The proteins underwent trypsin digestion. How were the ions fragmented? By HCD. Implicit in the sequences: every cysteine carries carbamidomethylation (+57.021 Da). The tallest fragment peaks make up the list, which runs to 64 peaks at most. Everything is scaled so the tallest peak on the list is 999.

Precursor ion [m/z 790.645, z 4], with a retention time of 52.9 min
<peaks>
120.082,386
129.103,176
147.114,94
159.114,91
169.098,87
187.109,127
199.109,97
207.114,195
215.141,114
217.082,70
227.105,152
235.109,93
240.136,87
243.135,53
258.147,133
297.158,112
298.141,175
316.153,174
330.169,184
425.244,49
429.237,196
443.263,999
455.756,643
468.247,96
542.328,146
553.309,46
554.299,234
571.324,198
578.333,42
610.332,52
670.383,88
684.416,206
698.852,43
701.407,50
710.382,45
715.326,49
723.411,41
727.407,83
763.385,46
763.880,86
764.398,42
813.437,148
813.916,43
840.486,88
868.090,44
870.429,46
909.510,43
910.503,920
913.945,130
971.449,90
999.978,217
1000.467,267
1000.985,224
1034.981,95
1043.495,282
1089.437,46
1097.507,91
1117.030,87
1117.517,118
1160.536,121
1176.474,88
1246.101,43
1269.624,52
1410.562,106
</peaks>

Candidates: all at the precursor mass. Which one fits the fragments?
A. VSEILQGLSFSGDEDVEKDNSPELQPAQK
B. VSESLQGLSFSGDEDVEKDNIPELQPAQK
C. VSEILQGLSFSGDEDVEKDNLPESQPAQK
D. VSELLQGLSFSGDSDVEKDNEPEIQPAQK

Answer: D

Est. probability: 99%
Explained peaks: 120.082 = F immonium, 129.103 = y1-H2O, 147.114 = y1, 159.114 = a2, 169.098 = b2-H2O, 187.109 = b2, 199.109 = internal-EP-CO, 207.114 = internal-SF-CO, 215.141 = internal-EL-CO, 217.082 = internal-SE, 227.105 = internal-EP, 235.109 = internal-SF, 243.135 = internal-EL, 258.147 = y2-NH3, 297.158 = internal-QPA, 298.141 = b3-H2O, 316.153 = b3, 330.169 = internal-SEL, 429.237 = b4, 443.263 = y4, 455.756 = y8^2+, 468.247 = internal-PEIQ, 542.328 = b5, 554.299 = y5-NH3, 571.324 = y5, 670.383 = b6, 684.416 = y6, 698.852 = y12^2+, 710.382 = b7-NH3, 727.407 = b7, 763.385 = y13^2+, 763.880 = y13^2+ iso1, 813.437 = y7, 840.486 = b8, 870.429 = y15^2+, 909.510 = b9-H2O, 910.503 = y8, 913.945 = y16^2+, 971.449 = y17^2+, 999.978 = y18^2+, 1034.981 = y19-NH3^2+, 1043.495 = y19^2+, 1117.030 = y20^2+, 1160.536 = y21^2+